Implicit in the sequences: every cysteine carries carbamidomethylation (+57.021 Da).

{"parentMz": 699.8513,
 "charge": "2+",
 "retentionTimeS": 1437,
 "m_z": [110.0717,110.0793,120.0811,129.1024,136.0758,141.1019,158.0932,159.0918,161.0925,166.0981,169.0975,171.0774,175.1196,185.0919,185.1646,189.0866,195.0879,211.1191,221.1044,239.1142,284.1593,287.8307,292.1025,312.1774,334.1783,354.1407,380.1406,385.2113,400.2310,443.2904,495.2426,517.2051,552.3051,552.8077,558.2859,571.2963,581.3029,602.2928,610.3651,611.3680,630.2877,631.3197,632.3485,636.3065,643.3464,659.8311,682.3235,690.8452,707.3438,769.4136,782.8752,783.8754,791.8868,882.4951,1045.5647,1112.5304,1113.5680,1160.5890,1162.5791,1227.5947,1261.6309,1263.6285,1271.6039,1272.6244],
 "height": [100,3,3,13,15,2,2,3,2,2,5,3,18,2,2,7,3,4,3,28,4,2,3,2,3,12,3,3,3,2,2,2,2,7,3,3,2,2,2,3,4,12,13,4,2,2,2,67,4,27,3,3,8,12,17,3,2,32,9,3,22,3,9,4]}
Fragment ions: 110.0717 [imm(H)], 690.8452 [precursor-H2O²⁺], 1160.5890 [y9], 239.1142 [b2], 769.4136 [y6], 1261.6309 [y10], 175.1196 [y1], 1045.5647 [y8], 136.0758 [imm(Y)], 632.3485 [y5], 354.1407 [b3], 631.3197 [y10²⁺], 882.4951 [y7], 211.1191 [a2], 630.2877 [b5], 221.1044 [b2-H2O], 385.2113 [y6²⁺], 602.2928 [a5], 517.2051 [b4], 158.0932 [y1-NH3]
Leading candidate: HTDYIHCLALR
Confidence: 99%
Calculated mass: 1397.6874 Da | Intensity explained: 71% | Organism: Homo sapiens | Neutral mass: 1397.688 Da | Order not shown by the fragments: C7-L10

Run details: The analysed material came from Homo sapiens. The sample: run type: fraction series; strain: Hep3B; material: cells; health: hepatocellular carcinoma; method: Q Exactive, data-dependent LC-MS/MS; fraction: fraction 8. Fragmentation | HCD.